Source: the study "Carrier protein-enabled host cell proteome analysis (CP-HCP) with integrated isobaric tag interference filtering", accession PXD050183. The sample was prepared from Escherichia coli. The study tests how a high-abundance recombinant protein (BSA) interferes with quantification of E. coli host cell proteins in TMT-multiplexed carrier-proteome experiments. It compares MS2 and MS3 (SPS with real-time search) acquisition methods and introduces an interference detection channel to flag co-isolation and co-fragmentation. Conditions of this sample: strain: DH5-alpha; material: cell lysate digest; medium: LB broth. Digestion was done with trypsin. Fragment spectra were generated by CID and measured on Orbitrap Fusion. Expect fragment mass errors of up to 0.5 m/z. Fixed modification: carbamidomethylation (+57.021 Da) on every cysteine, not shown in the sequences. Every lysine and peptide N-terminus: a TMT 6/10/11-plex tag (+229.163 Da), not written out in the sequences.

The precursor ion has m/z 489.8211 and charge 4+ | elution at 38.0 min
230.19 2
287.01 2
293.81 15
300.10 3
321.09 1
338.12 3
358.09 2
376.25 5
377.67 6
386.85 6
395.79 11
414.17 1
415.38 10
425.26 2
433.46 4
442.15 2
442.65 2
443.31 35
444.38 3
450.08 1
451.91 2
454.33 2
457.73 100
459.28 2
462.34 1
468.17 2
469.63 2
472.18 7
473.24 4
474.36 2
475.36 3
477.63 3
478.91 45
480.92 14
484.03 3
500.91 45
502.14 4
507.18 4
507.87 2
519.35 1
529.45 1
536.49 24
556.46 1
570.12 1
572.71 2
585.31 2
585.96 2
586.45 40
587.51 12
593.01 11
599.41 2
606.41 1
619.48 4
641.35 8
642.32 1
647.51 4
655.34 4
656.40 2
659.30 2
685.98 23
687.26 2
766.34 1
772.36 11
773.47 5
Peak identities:
376.25 → y1+ +K
586.45 → y3+ +PI
293.81 → y3++
500.91 → y5++ +GK
536.49 → y6++ +A
593.01 → y7++ +L
395.79 → y7+++
772.36 → b5+
478.91 → b7++ +LA
685.98 → b9++ +GK
641.35 → b4-H2O+
415.38 → a2+
443.31 → b2+ or b6++
587.51 → y3+ M+1
642.32 → b4-H2O+ M+1
773.47 → b5+ M+1
Top hit: VNESLLAGKPIK (0.99)
Chemical formula: C81[13C]12H161N18[15N]3O23; Precursor mass error: +8.4 ppm; Share of listed intensity explained: 56%; Backbone bonds with an ion: 5 of 11; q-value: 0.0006; Neutral mass: 1955.255 Da; Order not fixed by the main ion series: V1-L5, G8-K9, P10-I11